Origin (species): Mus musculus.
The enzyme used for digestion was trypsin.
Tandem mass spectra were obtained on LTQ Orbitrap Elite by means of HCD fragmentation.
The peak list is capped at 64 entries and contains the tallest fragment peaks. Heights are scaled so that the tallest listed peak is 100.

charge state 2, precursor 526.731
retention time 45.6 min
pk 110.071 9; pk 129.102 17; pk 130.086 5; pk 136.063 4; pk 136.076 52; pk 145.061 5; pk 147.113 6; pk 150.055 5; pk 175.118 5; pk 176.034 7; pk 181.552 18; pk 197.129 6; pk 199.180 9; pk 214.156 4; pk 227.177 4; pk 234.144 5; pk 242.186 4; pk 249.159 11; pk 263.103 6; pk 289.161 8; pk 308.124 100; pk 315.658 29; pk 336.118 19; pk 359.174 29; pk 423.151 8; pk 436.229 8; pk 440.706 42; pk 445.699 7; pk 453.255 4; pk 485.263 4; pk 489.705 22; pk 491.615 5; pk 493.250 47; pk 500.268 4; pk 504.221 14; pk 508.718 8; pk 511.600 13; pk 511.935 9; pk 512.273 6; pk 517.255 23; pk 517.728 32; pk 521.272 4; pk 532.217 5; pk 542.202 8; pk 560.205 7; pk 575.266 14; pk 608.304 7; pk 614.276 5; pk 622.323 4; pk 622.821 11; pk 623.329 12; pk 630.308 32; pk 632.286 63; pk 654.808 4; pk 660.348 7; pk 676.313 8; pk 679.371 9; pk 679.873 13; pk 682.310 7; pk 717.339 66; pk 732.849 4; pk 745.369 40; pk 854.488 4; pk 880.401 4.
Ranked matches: {"[+57.0215]-DYSHGFGGR": "45%", "D[+57.0215]YSHGFGGR": "40%"}
Species: Mus musculus
Observed mass: 1051.447 Da
Explained peaks, assuming the first: y1 (175.12), y3 (289.16), y4 (436.23), y5 (493.25), y6 (630.31), y6²⁺ (315.66), y7 (717.34), y7²⁺ (359.17), y8 (880.40), y8²⁺ (440.71), b2 (336.12), b3 (423.15), b4 (560.21), b4-H2O (542.20), a1 (145.06), a2 (308.12), a4 (532.22), precursor-H2O²⁺ (517.73), imm H (110.07), imm Y (136.08)